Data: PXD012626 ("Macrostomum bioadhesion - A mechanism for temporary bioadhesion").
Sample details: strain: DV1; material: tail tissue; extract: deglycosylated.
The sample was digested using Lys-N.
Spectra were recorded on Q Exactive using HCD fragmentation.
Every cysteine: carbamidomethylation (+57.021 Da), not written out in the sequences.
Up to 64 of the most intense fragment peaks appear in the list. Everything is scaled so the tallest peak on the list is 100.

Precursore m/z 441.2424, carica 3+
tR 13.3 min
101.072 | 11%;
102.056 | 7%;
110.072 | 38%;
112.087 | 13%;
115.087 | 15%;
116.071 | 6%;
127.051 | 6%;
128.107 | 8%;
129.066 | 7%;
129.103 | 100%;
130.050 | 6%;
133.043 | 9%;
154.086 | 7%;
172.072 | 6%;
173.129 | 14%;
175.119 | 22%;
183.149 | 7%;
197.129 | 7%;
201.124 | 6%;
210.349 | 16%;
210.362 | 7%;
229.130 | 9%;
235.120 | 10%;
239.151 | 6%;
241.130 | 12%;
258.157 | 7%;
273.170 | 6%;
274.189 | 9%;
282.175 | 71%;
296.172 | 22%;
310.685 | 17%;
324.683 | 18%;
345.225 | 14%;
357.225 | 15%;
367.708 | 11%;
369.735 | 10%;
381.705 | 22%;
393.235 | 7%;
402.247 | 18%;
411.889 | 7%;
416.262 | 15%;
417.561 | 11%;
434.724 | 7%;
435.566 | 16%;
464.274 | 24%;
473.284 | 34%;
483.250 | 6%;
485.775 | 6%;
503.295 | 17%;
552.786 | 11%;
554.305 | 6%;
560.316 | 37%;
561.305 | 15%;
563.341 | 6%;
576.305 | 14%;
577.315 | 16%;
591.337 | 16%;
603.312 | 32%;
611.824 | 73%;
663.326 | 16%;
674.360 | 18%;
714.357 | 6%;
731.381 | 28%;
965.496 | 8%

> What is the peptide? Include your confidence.
1. VTRPHGNSGAVRA [high]

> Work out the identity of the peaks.
345.225 (y_3+), 416.262 (y_4+), 473.284 (y_5+), 560.316 (y_6+), 674.360 (y_7+), 731.381 (y_8+), 434.724 (y_9++), 965.496 (y_10+), 483.250 (y_10++), 561.305 (y_11++), 611.824 (y_12++), 201.124 (b_2+), 357.225 (b_3+), 591.337 (b_5+), 296.172 (b_5++), 324.683 (b_6++), 381.705 (b_7++), 229.130 (y_2-NH3+), 714.357 (y_8-NH3+), 552.786 (y_11-NH3++), 603.312 (y_12-NH3++), 173.129 (a_2+), 563.341 (a_5+), 435.566 (precursor-NH3+++), 101.072 (internal-GA-CO), 129.066 (internal-GA), 172.072 (internal-GN), 235.120 (internal-PH), 258.157 (internal-TR), 110.072 (imm. H), 112.087 (imm. R-NH3)

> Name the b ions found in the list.
b2, b3, b5, b6 and b7.

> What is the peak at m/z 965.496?
Assignment for m/z 965.496: y_10+, i.e. the last 10 residues (PHGNSGAVRA), charge 1+.

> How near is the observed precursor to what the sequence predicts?
The theoretical m/z is 441.2410, which gives an error of +3.2 ppm.